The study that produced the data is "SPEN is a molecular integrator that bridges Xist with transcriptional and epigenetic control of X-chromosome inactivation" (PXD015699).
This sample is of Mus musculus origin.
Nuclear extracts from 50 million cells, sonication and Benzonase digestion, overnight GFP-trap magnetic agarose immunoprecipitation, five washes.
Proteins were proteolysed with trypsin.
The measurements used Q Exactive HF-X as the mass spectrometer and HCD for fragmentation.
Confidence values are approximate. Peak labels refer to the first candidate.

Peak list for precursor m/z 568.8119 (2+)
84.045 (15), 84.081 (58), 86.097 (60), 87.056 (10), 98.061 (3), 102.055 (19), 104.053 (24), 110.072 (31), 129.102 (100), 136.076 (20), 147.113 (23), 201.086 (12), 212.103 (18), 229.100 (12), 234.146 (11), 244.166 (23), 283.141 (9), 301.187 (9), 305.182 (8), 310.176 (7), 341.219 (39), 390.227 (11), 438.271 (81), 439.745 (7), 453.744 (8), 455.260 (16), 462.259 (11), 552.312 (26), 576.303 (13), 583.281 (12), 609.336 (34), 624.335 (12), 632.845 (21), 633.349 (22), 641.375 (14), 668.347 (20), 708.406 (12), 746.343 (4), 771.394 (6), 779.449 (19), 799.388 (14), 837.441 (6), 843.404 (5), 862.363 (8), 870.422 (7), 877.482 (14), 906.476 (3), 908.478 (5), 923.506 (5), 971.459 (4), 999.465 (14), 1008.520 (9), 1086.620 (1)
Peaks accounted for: y1 at 147.11, y2 at 234.15, y3 at 305.18, y8 at 877.48, y9 at 1008.52, y1-H2O at 129.10, immonium Q-NH3 at 84.05, immonium K-NH3 at 84.08, immonium L/I at 86.10, immonium M at 104.05
Peptide: KMMLSQIASK
How sure: 0.99
Elemental formula: C48H89N13O14S2
Theoretical neutral mass: 1135.6093 Da
Error: -0.1 ppm
Bond coverage: 5 of 9
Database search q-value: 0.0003
Source protein: Zinc finger protein 740 (Zfp740, D3Z4A3)
Precursor neutral mass: 1135.609 Da
Order not fixed by the main ion series: M3-I7
Likely also present: TRGPQAGMAEVGPPGPGK/3 at m/z 569.63, with y3 at 301.19, y5 at 455.26, y6 at 552.31, y7 at 609.34, b7 at 668.35, y8 at 708.41, b8 at 799.39, y9 at 837.44, b9 at 870.42, y10 at 908.48, b10 at 999.47